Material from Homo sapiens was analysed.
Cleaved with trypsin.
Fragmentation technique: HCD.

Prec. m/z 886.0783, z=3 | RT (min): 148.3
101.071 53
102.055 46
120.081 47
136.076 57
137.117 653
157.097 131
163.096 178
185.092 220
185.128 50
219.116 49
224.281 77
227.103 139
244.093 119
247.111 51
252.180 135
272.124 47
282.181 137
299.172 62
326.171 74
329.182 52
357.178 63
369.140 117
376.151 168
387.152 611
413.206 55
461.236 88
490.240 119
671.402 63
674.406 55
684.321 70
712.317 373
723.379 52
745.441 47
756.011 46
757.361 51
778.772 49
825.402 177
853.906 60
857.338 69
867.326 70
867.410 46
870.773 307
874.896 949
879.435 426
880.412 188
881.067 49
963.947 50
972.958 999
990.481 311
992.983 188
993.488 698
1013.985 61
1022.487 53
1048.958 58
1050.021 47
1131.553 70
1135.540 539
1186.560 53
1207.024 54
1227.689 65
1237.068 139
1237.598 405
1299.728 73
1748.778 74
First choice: SPSDPEVPVPMGGMSQEAHANLYSR
Conf.: strong
PTMs: none
Chemical formula: C112H174N32O39S2
Theoretical neutral mass: 2655.2057 Da
Share of listed intensity explained: 45%
Cleavages seen: 7 of 24
Residues the ladder does not order: S1-P2, P5-E6, P8-V9, P10-H19, A20-R25
Annotation: imm Q (101.071) | imm E (102.055) | imm Y (136.076) | a2 (157.097) | b2 (185.092) | int. PE (227.103) | b3 (272.124) | int. ANL (299.172) | int. PEV (326.171) | b4-H2O (369.140) | b4 (387.152) | a7 (684.321) | b7 (712.317) | y6 (723.379) | y16++ (874.896) | y18-H2O++ (963.947) | y18++ (972.958) | y19-NH3++ (1013.985) | y19++ (1022.487) | y21++ (1135.540) | y16 (1748.778)